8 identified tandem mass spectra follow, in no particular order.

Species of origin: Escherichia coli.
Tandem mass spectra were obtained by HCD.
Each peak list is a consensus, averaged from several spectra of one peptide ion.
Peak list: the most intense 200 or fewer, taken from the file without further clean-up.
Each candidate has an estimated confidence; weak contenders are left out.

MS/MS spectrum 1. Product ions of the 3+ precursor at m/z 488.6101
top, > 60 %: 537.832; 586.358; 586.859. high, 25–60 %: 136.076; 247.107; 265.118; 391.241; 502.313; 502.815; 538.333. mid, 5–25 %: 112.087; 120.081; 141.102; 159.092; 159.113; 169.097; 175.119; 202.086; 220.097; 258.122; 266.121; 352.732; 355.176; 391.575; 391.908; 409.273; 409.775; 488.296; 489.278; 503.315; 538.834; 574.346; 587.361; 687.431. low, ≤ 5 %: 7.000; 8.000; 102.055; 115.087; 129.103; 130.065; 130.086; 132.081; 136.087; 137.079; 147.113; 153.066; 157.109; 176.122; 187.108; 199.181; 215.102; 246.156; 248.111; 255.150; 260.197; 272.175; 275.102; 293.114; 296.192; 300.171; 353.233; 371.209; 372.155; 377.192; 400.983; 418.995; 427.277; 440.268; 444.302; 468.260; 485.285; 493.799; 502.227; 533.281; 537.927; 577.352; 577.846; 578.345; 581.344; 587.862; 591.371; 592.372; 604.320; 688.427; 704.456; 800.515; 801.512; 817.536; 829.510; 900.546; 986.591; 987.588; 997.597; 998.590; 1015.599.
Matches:
1) EYPAWLIFLRR: 0.99
Labelled peaks: 102.06 [a(1)]; 112.09 [imm R-NH3]; 120.08 [imm F]; 136.08 [imm Y]; 137.08 [imm Y+i]; 141.10 [int. PA-CO]; 157.11 [y(1)-H2O]; 159.09 [imm W]; 169.10 [int. PA]; 175.12 [y(1)]; 176.12 [y(1)+i]; 258.12 [int. AW]; 265.12 [a(2)]; 266.12 [a(2)+i]; 272.18 [int. WL-CO]; 275.10 [b(2)-H2O]; 293.11 [b(2)]; 296.19 [y(4)(2+)]; 300.17 [int. WL]; 352.73 [y(5)(2+)]; 353.23 [y(5)(2+)+i]; 355.18 [int. PAW]; 371.21 [int. AWL]; 372.16 [b(3)-H2O]; 391.24 [y(9)(3+)]; 391.58 [y(9)(3+)+i]; 391.91 [y(9)(3+)+2i]; 409.27 [y(6)(2+)]; 409.78 [y(6)(2+)+i]; 427.28 [y(3)-NH3]; 444.30 [y(3)]; 468.26 [int. PAWL]; 493.80 [y(7)-NH3(2+)]; 502.31 [y(7)(2+)]; 502.82 [y(7)(2+)+i]; 503.32 [y(7)(2+)+2i]; 537.83 [y(8)(2+)]; 538.33 [y(8)(2+)+i]; 538.83 [y(8)(2+)+2i]; 574.35 [y(4)-NH3]; 577.85 [y(9)-NH3(2+)]; 578.35 [y(9)-NH3(2+)+i]; 581.34 [int. PAWLI]; 586.36 [y(9)(2+)]; 586.86 [y(9)(2+)+i]; 587.36 [y(9)(2+)+2i]; 587.86 [y(9)(2+)+3i]; 591.37 [y(4)]; 592.37 [y(4)+i]; 687.43 [y(5)-NH3]; 688.43 [y(5)-NH3+i]; 704.46 [y(5)]; 800.52 [y(6)-NH3]; 801.51 [y(6)-NH3+i]; 817.54 [y(6)]; 986.59 [y(7)-NH3]; 987.59 [y(7)-NH3+i]

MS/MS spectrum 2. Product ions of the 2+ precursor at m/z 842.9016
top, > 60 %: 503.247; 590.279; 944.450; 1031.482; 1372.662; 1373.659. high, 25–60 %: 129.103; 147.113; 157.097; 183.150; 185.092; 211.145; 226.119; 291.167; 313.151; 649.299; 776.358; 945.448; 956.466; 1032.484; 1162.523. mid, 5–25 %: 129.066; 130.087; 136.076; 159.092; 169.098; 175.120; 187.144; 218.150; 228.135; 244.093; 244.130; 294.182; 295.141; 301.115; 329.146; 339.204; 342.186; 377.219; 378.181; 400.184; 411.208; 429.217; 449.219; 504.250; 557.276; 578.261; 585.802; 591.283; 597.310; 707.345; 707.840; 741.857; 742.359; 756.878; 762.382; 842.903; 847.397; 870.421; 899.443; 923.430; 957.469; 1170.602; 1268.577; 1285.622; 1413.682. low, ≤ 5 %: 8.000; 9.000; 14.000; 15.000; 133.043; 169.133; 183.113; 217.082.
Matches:
1) GDVGADTLGHIAEAC[+57.0215]AK: 0.99
Labelled peaks: 129.10 [y(1)-H2O]; 130.09 [y(1)-NH3]; 133.04 [imm C(cam)]; 147.11 [y(1)]; 218.15 [y(2)]; 228.14 [int. VGA]; 244.09 [int. GAD]; 244.13 [a(3)]; 329.15 [b(4)]; 378.18 [y(3)]; 400.18 [b(5)]; 449.22 [y(4)]; 578.26 [y(5)]; 585.80 [y(11)(2+)]; 649.30 [y(6)]; 707.35 [y(14)(2+)]; 707.84 [y(14)(2+)+i]; 756.88 [y(15)(2+)]; 762.38 [y(7)]; 842.90 [precursor(2+)]; 899.44 [y(8)]; 923.43 [b(10)]; 956.47 [y(9)]; 957.47 [y(9)+i]; 1170.60 [y(11)]; 1285.62 [y(12)]; 1413.68 [y(14)]
Another precursor seems to contribute: SPQPLMSPAWSPDGSK [z=2] - 185.09 [b(2)]; 291.17 [y(3)]; 313.15 [b(3)]; 503.25 [y(5)]; 590.28 [y(6)]; 776.36 [y(7)]; 847.40 [y(8)]; 944.45 [y(9)]; 1031.48 [y(10)]; 1162.52 [y(11)]; 1372.66 [y(13)]

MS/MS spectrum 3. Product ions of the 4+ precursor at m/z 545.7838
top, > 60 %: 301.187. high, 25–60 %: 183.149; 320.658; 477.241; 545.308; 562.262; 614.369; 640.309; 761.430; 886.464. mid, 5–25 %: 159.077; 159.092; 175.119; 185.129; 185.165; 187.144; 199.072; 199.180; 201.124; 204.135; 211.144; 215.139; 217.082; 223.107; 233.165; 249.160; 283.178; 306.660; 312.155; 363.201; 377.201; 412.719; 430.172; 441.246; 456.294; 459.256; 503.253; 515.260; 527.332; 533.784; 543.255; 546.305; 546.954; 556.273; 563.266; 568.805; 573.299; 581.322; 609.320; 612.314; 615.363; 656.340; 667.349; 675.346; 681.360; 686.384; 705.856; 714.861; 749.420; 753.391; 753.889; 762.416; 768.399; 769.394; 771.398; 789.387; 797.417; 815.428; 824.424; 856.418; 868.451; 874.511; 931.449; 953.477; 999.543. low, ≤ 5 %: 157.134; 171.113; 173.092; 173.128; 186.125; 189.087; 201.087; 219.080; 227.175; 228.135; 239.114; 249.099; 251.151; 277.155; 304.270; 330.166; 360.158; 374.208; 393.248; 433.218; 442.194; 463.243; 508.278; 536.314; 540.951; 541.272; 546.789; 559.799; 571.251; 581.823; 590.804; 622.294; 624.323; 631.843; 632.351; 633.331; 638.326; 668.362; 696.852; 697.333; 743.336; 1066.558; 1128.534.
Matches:
1) FREELNETHQLFKDFVK: 0.90
Labelled peaks: 393.25 [y(3)]; 433.22 [b(3)]; 508.28 [y(4)]; 541.27 [precursor-H2O(4+)]; 562.26 [b(4)]; 563.27 [b(4)+i]; 581.32 [y(9)(2+)]; 581.82 [y(9)(2+)+i]; 631.84 [y(10)(2+)]; 632.35 [y(10)(2+)+i]; 675.35 [b(5)]; 753.39 [y(12)(2+)]; 753.89 [y(12)(2+)+i]; 789.39 [b(6)]

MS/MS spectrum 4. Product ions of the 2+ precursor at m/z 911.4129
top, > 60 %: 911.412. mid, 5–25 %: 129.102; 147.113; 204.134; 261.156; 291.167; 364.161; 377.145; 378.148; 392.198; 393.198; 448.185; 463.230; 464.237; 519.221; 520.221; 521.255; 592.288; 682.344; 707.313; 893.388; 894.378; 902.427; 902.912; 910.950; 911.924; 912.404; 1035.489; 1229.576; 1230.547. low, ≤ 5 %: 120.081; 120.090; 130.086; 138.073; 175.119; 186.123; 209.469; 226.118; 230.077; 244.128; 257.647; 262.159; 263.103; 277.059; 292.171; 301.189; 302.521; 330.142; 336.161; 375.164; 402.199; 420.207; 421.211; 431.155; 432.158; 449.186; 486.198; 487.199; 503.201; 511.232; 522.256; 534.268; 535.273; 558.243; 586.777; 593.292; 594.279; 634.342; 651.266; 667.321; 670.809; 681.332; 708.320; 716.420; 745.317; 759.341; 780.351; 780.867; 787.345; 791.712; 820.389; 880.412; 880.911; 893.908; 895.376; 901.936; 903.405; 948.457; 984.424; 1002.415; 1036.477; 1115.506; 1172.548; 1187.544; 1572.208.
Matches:
1) FDTTQGHSQIN[+0.9840]GC[+57.0215]TVR: 0.99
Labelled peaks: 120.08 [imm F]; 175.12 [y(1)]; 263.10 [b(2)]; 336.16 [a(3)]; 364.16 [b(3)]; 535.27 [y(4)]; 558.24 [b(10)(2+)]; 586.78 [y(10)(2+)]; 592.29 [y(5)]; 593.29 [y(5)+i]; 670.81 [y(12)-NH3(2+)]; 707.31 [y(6)]; 708.32 [y(6)+i]; 759.34 [a(7)]; 780.35 [y(14)(2+)]; 787.35 [b(7)]; 820.39 [y(7)]; 902.43 [precursor-H2O(2+)]; 902.91 [precursor-NH3(2+)]; 903.41 [precursor-NH3(2+)+i]; 911.41 [precursor(2+)]; 911.92 [precursor(2+)+i]; 948.46 [y(8)]; 984.42 [b(9)-H2O]; 1002.42 [b(9)]; 1035.49 [y(9)]; 1036.48 [y(9)+i]; 1115.51 [b(10)]; 1172.55 [y(10)]; 1229.58 [y(11)]; 1230.55 [b(11)]

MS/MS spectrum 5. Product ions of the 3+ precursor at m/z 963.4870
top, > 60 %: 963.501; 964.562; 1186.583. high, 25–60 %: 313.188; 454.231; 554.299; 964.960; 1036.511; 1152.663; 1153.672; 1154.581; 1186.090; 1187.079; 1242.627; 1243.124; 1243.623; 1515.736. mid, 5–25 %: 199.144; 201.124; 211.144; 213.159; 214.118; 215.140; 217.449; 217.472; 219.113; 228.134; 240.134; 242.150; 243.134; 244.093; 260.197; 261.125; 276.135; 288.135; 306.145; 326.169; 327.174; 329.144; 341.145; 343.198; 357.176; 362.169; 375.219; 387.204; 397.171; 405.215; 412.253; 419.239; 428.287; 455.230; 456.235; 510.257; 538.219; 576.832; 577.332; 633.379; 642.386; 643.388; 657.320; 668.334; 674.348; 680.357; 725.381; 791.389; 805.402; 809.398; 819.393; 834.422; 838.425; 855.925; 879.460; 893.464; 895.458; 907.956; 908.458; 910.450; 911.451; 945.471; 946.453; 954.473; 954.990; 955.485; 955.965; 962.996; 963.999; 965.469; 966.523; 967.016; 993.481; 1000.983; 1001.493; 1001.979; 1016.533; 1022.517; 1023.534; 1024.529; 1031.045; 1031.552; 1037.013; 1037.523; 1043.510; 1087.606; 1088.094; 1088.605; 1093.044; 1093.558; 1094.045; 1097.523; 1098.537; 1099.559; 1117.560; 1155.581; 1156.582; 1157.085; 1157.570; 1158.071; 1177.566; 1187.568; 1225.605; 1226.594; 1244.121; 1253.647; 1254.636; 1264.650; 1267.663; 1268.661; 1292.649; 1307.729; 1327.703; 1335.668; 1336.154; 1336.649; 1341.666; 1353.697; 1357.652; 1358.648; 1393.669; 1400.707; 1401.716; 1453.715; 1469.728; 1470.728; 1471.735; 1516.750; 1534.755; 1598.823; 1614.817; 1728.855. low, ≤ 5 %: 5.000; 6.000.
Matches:
1) FASVLGEIAADFAQDKKSDFDLTPFR: 0.99
Labelled peaks: 219.11 [b(2)]; 288.14 [b(3)-H2O]; 306.15 [b(3)]; 387.20 [b(4)-H2O]; 405.22 [b(4)]; 419.24 [y(3)]; 633.38 [y(5)]; 834.42 [y(14)(2+)]; 895.46 [y(7)]; 907.96 [y(15)(2+)]; 908.46 [y(15)(2+)+i]; 993.48 [y(8)-NH3]; 1000.98 [y(17)(2+)]; 1001.49 [y(17)(2+)+i]; 1001.98 [y(17)(2+)+2i]; 1036.51 [y(18)(2+)]; 1037.01 [y(18)(2+)+i]; 1037.52 [y(18)(2+)+2i]; 1093.04 [y(19)(2+)]; 1093.56 [y(19)(2+)+i]; 1094.05 [y(19)(2+)+2i]; 1097.52 [y(9)]; 1098.54 [y(9)+i]; 1157.57 [y(20)(2+)]; 1158.07 [y(20)(2+)+i]; 1177.57 [y(21)-NH3(2+)]; 1186.09 [y(21)(2+)]; 1186.58 [y(21)(2+)+i]; 1187.08 [y(21)(2+)+2i]; 1187.57 [y(21)(2+)+3i]; 1225.61 [y(10)]; 1226.59 [y(10)+i]; 1242.63 [y(22)(2+)]; 1243.12 [y(22)(2+)+i]; 1243.62 [y(22)(2+)+2i]; 1244.12 [y(22)(2+)+3i]; 1264.65 [a(13)]; 1292.65 [b(13)]; 1335.67 [y(24)(2+)]; 1336.15 [y(24)(2+)+i]; 1336.65 [y(24)(2+)+2i]; 1353.70 [y(11)]; 1357.65 [b(25)(2+)]

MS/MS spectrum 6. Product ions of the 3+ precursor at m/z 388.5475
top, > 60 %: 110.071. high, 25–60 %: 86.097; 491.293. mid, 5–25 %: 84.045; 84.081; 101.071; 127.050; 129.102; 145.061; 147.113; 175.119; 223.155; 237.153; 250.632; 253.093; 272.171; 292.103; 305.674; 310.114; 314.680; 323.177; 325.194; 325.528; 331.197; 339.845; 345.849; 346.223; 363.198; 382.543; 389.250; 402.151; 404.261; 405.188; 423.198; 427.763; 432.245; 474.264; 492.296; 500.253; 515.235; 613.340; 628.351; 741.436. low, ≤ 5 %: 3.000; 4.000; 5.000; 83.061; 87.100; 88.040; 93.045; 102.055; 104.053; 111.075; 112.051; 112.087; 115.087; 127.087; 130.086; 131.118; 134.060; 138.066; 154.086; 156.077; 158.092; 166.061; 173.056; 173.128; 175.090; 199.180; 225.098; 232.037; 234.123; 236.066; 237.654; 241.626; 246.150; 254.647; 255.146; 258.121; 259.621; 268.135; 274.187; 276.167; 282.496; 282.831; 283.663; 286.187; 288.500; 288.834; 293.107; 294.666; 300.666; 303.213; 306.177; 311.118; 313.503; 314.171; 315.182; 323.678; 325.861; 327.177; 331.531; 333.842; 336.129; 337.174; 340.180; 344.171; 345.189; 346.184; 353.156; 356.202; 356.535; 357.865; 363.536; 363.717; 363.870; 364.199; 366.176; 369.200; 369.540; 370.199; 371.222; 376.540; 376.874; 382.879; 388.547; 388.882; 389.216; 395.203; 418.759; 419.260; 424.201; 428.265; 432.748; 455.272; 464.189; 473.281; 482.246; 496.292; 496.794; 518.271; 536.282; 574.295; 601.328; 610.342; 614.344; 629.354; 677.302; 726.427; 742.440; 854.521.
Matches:
1) GDHLLHSTRK: 0.99
Labelled peaks: 84.08 [imm K-NH3]; 86.10 [imm L/I]; 87.10 [imm L/I+i]; 88.04 [imm D]; 110.07 [imm H]; 111.08 [imm H+i]; 112.09 [imm R-NH3]; 129.10 [y(1)-H2O]; 130.09 [y(1)-NH3]; 145.06 [a(2)]; 147.11 [y(1)]; 173.06 [b(2)]; 225.10 [int. HS]; 246.15 [y(4)(2+)]; 253.09 [int. DH]; 286.19 [y(2)-NH3]; 292.10 [b(3)-H2O]; 293.11 [b(3)-H2O+i]; 303.21 [y(2)]; 305.67 [y(5)-H2O(2+)]; 306.18 [y(5)-H2O(2+)+i]; 310.11 [b(3)]; 311.12 [b(3)+i]; 314.68 [y(5)(2+)]; 315.18 [y(5)(2+)+i]; 327.18 [int. STR-H2O]; 331.20 [y(8)(3+)]; 331.53 [y(8)(3+)+i]; 337.17 [b(6)(2+)]; 345.19 [int. STR]; 366.18 [int. DHL]; 369.54 [y(9)(3+)]; 371.22 [y(6)(2+)]; 382.54 [precursor-H2O(3+)]; 382.88 [precursor-H2O(3+)+i]; 388.55 [precursor(3+)]; 388.88 [precursor(3+)+i]; 389.22 [precursor(3+)+2i]; 395.20 [a(4)]; 404.26 [y(3)]; 405.19 [b(4)-H2O]; 418.76 [y(7)-H2O(2+)]; 419.26 [y(7)-H2O(2+)+i]; 423.20 [b(4)]; 424.20 [b(4)+i]; 427.76 [y(7)(2+)]; 428.27 [y(7)(2+)+i]; 473.28 [y(4)-H2O]; 474.26 [y(4)-NH3]; 482.25 [int. HSTR]; 491.29 [y(4)]; 492.30 [y(4)+i]; 496.29 [y(8)(2+)]; 496.79 [y(8)(2+)+i]; 518.27 [b(5)-H2O]; 536.28 [b(5)]; 610.34 [y(5)-H2O]; 628.35 [y(5)]; 629.35 [y(5)+i]; 741.44 [y(6)]; 742.44 [y(6)+i]; 854.52 [y(7)]

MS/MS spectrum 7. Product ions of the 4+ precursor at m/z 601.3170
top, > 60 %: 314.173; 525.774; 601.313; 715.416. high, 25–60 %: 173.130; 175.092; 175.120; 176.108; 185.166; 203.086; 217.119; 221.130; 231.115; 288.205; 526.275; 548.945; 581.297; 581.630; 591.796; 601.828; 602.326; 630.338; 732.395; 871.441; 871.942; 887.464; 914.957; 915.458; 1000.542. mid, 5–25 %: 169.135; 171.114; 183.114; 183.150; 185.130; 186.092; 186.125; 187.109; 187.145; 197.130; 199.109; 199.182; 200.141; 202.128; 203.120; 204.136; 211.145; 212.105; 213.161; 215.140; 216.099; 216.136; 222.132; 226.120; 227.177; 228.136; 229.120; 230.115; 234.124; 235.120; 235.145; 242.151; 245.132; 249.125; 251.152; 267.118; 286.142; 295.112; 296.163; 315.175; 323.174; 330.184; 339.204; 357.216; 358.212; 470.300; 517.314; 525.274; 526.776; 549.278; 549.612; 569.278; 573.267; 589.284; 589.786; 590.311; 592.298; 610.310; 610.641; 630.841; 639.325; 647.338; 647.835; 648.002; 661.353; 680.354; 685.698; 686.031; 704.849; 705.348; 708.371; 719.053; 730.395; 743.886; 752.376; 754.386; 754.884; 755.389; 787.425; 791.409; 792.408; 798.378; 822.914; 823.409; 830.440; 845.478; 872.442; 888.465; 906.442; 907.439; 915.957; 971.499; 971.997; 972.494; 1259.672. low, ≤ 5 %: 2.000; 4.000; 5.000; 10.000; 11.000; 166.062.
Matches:
1) FTVLISPHVN[+0.9840]KDARDQYEIR: 0.99
Labelled peaks: 175.12 [y(1)]; 221.13 [a(2)]; 222.13 [a(2)+i]; 231.12 [b(2)-H2O]; 249.13 [b(2)]; 288.21 [y(2)]; 330.18 [b(3)-H2O]; 525.77 [y(8)(2+)]; 526.28 [y(8)(2+)+i]; 526.78 [y(8)(2+)+2i]; 548.95 [y(13)(3+)]; 549.28 [y(13)(3+)+i]; 549.61 [y(13)(3+)+2i]; 581.30 [y(14)(3+)]; 581.63 [y(14)(3+)+i]; 601.31 [precursor(4+)]; 610.31 [y(15)(3+)]; 610.64 [y(15)(3+)+i]; 647.34 [y(10)(2+)]; 647.84 [y(10)(2+)+i]; 648.00 [y(16)(3+)]; 685.70 [y(17)(3+)]; 686.03 [y(17)(3+)+i]; 704.85 [y(11)(2+)]; 705.35 [y(11)(2+)+i]; 708.37 [y(5)]; 754.39 [y(12)(2+)]; 754.88 [y(12)(2+)+i]; 755.39 [y(12)(2+)+2i]; 822.91 [y(13)(2+)]; 823.41 [y(13)(2+)+i]; 871.44 [y(14)(2+)]; 871.94 [y(14)(2+)+i]; 872.44 [y(14)(2+)+2i]; 906.44 [y(15)-NH3(2+)]; 914.96 [y(15)(2+)]; 915.46 [y(15)(2+)+i]; 915.96 [y(15)(2+)+2i]; 971.50 [y(16)(2+)]; 972.00 [y(16)(2+)+i]; 972.49 [y(16)(2+)+2i]

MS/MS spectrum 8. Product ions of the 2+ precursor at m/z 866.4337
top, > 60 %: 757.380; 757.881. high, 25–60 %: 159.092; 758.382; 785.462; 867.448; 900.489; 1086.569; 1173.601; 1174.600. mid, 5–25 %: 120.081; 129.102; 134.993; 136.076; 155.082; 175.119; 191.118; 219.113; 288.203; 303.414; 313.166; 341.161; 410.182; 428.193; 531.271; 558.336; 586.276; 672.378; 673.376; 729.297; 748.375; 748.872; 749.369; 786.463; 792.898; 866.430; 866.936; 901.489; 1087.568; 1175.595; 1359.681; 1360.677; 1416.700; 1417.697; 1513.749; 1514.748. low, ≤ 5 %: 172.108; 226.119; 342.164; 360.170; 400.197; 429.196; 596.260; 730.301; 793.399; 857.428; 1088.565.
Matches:
1) FAPGWSWDINGNVIR: 0.99
Labelled peaks: 120.08 [imm F]; 155.08 [int. PG]; 159.09 [imm W]; 175.12 [y(1)]; 191.12 [a(2)]; 219.11 [b(2)]; 226.12 [int. APG]; 288.20 [y(2)]; 341.16 [int. PGW]; 342.16 [int. PGW+i]; 428.19 [int. PGWS]; 429.20 [int. PGWS+i]; 558.34 [y(5)]; 672.38 [y(6)]; 673.38 [y(6)+i]; 729.30 [int. PGWSWD]; 730.30 [int. PGWSWD+i]; 748.38 [y(13)-H2O(2+)]; 748.87 [y(13)-NH3(2+)]; 749.37 [y(13)-NH3(2+)+i]; 757.38 [y(13)(2+)]; 757.88 [y(13)(2+)+i]; 758.38 [y(13)(2+)+2i]; 785.46 [y(7)]; 786.46 [y(7)+i]; 792.90 [y(14)(2+)]; 793.40 [y(14)(2+)+i]; 857.43 [precursor-H2O(2+)]; 866.43 [precursor(2+)]; 866.94 [precursor(2+)+i]; 900.49 [y(8)]; 901.49 [y(8)+i]; 1086.57 [y(9)]; 1087.57 [y(9)+i]; 1088.57 [y(9)+2i]; 1173.60 [y(10)]; 1174.60 [y(10)+i]; 1175.60 [y(10)+2i]; 1359.68 [y(11)]; 1360.68 [y(11)+i]; 1416.70 [y(12)]; 1417.70 [y(12)+i]; 1513.75 [y(13)]; 1514.75 [y(13)+i]